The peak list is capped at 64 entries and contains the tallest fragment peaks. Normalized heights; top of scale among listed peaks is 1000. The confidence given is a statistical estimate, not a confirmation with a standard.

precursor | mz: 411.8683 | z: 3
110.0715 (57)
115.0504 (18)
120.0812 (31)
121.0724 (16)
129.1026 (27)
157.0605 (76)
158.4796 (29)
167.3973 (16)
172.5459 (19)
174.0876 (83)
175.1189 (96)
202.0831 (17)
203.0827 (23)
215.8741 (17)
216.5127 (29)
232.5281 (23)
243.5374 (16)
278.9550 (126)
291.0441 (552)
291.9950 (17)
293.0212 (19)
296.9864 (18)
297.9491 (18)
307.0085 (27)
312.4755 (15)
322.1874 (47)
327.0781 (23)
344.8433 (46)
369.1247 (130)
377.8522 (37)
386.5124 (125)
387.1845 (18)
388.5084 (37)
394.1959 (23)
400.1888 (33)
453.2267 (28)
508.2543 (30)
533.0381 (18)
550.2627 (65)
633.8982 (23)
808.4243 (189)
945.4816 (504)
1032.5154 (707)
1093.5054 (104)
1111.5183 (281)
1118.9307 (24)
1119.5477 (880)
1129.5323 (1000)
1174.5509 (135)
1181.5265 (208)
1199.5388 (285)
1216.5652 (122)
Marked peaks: 175.1189 [y1], 322.1874 [y2], 453.2267 [y3], 808.4243 [y6], 945.4816 [y7], 1032.5154 [y8], 344.8433 [y8+++], 1119.5477 [y9], 202.0831 [b2], 174.0876 [a2], 203.0827 [AM internal], 110.0715 [H immonium], 120.0812 [F immonium]
ID: NSSHRQAMFR
Match confidence: 0.99
Modified residues: none; Formula: C50H80N20O15S; Theoretical neutral mass: 1232.5833 Da; Mass error: -0.2 ppm; Matched intensity: 42%; Bonds covered: 7 of 9; Protein match: Large ribosomal subunit protein bL17 (rplQ, P0AG46); Protein positions: 13-22; Taxon: Escherichia coli; Precursor neutral mass: 1232.583 Da

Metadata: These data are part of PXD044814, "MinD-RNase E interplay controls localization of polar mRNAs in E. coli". The analysed material came from Escherichia coli. Conditions of this sample: strain: chi1488 (minicell-producing); material: minicells (cell poles); extract: anti-GFP pull-down of MS2-GFP-bound RNA, on-bead tryptic digest. Enzyme: trypsin. MS/MS acquired on Q Exactive Plus. Fragments with a clear isotope pattern were recalculated as singly charged ions.